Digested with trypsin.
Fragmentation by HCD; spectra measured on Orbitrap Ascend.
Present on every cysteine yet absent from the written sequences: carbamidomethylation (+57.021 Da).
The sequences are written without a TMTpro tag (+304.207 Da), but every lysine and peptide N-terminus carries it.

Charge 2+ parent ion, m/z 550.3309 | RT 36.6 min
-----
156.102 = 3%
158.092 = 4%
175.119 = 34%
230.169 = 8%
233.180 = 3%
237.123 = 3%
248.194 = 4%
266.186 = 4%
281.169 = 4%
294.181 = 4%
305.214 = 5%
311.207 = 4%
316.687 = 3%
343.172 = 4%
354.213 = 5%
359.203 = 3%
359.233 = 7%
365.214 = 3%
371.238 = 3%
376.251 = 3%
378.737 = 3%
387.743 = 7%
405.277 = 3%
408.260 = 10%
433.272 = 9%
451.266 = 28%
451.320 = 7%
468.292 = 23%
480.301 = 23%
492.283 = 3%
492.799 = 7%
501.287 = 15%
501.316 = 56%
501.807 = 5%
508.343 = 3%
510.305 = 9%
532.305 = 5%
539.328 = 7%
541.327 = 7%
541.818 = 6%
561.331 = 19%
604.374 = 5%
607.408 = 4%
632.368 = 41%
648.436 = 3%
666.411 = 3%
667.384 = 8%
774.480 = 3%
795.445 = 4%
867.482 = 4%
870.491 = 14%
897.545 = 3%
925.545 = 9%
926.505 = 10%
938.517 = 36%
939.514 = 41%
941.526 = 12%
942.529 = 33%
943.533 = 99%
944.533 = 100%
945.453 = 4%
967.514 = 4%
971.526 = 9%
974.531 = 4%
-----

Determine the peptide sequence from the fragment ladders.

Precursor at m/z 550.3309 and 2+, hence neutral mass 1098.647 Da.

y series, reading in from the C-terminus, initial value water plus a proton (19.018):
y1 175.119: +156.101 = R
y3 371.238: +196.119 = a gap that fits P + V (order open)
y4 468.292: +97.054 = P
y5 539.328: +71.036 = A
y6 667.384: +128.056 = Q
From the end of the y ladder to the whole peptide (MH+): 432.27 = Q with the terminal +304.21

From the N-terminus, the b series, with one proton (1.007) as its origin:
b1 433.272: +432.265 = Q with the terminal +304.21
b2 561.331: +128.059 = Q
b3 632.368: +71.037 = A
b ion 925.545: +293.177 = a gap that fits H + R (order open)
The gap from the last b ion to the whole peptide (MH+, less water) is 156.10, which corresponds to R

What the steps support is QQAP[196.119]R; they leave the rest open.

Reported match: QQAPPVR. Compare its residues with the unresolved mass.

196.119 = PV (calculated 196.121)
Calculated mass 1098.647 Da; observed 1098.647 Da.

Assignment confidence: 0.98
Fragment annotation: 158.092 [y1-NH3] | 175.119 [y1] | 294.181 [PPV internal] | 305.214 [intact tag] | 354.213 [y3-NH3] | 371.238 [y3] | 405.277 [a1] | 433.272 [b1] | 451.266 [y4-NH3] | 468.292 [y4] | 539.328 [y5] | 541.327 [prec-H2O++] | 541.818 [prec-NH3++] | 561.331 [b2] | 604.374 [a3] | 632.368 [b3] | 667.384 [y6] | 897.545 [a6] | 925.545 [b6]